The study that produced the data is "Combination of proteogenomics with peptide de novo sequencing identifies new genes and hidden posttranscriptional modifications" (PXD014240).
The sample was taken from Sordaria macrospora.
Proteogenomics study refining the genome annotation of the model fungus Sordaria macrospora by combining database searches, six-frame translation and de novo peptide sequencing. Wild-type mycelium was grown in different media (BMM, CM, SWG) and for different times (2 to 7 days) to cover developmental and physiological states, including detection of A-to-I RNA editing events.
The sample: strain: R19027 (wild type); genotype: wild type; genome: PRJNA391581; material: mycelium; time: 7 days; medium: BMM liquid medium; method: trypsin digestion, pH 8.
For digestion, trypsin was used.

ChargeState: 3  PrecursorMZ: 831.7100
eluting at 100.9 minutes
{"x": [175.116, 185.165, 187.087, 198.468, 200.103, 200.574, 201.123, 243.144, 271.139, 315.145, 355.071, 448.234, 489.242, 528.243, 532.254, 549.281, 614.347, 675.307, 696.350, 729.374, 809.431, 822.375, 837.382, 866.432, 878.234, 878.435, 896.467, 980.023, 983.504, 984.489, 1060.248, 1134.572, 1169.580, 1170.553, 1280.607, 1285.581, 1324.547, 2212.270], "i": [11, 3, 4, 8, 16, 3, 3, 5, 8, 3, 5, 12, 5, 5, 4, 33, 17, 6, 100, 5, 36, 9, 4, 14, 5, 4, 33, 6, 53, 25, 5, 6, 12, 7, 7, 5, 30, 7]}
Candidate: AGAAQEFFGDNTDWSSIFTC(cam)LR, 99%
Modifications: carbamidomethylation on C20
Chemical formula: C110H157N29O36S
Calculated monoisotopic mass: 2492.1067 Da
Precursor error: +0.6 ppm
Backbone bonds with an ion: 13 of 21
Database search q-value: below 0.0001
From protein: Quinate repressor protein (SMACR_01785, A0A8S9A5Q0)
Protein positions: 563-584
Fragment ions: y5+ (696.35); y8+ (983.50); y6+ (809.43); y4+ (549.28); y7+ (896.47); b13+ (1324.55); b3+ (200.10); y3+ (448.23); y9+ (1169.58); y1+ (175.12); b8+ (822.38); b4+ (271.14); b7+ (675.31); b6+ (528.24); a4+ (243.14); y4-NH3+ (532.25); internal-SI (201.12)